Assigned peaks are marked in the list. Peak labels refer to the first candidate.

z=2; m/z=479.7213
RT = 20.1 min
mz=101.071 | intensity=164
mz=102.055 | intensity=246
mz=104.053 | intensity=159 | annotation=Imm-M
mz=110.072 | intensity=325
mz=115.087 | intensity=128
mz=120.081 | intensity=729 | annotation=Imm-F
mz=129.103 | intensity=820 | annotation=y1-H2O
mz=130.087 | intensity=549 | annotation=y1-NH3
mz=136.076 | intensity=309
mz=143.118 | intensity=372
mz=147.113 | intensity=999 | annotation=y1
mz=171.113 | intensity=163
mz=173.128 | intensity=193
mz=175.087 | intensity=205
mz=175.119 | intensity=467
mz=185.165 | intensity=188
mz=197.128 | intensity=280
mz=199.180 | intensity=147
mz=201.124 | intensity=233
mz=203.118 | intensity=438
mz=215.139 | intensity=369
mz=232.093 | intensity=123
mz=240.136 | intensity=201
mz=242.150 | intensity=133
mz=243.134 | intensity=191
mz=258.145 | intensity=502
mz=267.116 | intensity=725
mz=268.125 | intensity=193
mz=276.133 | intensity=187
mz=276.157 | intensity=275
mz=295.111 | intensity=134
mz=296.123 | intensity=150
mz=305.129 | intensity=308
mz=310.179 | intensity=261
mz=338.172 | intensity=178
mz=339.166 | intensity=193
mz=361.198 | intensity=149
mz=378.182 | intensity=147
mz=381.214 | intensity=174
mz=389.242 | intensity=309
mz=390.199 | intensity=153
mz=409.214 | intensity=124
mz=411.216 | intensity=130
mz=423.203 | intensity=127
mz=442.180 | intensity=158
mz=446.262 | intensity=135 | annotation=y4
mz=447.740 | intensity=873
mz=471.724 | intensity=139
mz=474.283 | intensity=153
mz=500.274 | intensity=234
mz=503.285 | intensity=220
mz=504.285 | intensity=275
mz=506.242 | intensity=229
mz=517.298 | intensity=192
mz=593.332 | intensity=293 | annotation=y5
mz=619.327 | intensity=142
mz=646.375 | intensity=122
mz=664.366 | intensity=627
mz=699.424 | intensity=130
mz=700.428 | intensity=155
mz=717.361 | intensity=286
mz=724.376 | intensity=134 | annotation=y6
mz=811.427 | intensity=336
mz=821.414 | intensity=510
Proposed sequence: M[Oxidation]SMFDAIK, 0.80; alternatively MSM[Oxidation]FDAIK, 0.20
Protein: Lysine--tRNA ligase (lysS, Q9KU60)
Protein's organism: Vibrio cholerae
Another precursor seems to contribute: M[Oxidation]FFQIEK, charge 2, m/z 479.74; its peaks: y2 276.16, b2 295.11, y3 389.24, b3 442.18, y4 517.30, y5 664.37

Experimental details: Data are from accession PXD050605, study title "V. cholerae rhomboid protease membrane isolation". Sampled organism(s): Vibrio cholerae O1 biovar El Tor str. N16961. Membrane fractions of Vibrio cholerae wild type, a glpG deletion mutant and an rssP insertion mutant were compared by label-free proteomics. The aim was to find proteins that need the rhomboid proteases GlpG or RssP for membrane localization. Sample conditions: strain: N16961; material: membrane fraction; fraction: gel band 10. Peptides were produced with trypsin as the protease. Instrument used: Orbitrap Fusion Lumos.